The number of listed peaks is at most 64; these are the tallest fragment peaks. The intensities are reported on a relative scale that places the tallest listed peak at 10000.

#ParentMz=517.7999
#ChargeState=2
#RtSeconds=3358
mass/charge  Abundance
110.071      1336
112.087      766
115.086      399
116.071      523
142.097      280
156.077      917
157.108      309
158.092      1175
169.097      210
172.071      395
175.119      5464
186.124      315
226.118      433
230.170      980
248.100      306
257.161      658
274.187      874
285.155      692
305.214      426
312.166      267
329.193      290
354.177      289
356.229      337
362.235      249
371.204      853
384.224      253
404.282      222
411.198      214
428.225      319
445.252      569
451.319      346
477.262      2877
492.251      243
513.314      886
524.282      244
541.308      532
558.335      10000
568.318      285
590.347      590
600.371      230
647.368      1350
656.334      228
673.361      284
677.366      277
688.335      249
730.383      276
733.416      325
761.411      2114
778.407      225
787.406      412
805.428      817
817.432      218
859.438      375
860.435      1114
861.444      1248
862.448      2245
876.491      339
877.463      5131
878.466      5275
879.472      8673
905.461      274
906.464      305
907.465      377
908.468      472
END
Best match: (tmtpro)-GDLGNVR - 99%
Modified residues: a TMTpro tag on the N-terminus
Cleavages seen: 6 of 6
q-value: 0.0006
Taxon: Homo sapiens
Observed mass: 1033.585 Da
Stretches of unproven order: none
Assignments: 175.12 y(1) | 274.19 y(2) | 445.25 y(4) | 558.34 y(5) | 673.36 y(6) | 362.24 b(1) | 477.26 b(2) | 590.35 b(3) | 647.37 b(4) | 761.41 b(5) | 157.11 y(1)-18 | 158.09 y(1)-17 | 257.16 y(2)-17 | 371.20 y(3)-17 | 428.23 y(4)-17 | 541.31 y(5)-17 | 656.33 y(6)-17 | 733.42 a(5) | 172.07 int GN | 285.16 int LGN | 384.22 int LGNV | 112.09 R-17 immonium | 305.21 whole tag

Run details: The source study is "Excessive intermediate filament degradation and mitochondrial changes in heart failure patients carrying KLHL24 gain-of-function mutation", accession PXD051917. The sample was obtained from Homo sapiens. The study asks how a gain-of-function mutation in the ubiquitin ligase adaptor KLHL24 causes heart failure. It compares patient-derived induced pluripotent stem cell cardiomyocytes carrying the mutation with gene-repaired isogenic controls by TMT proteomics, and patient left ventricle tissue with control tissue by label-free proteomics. Proteins were subjected to digestion with trypsin. Mass spectrometer: Orbitrap Exploris 480. Fragmentation method: HCD.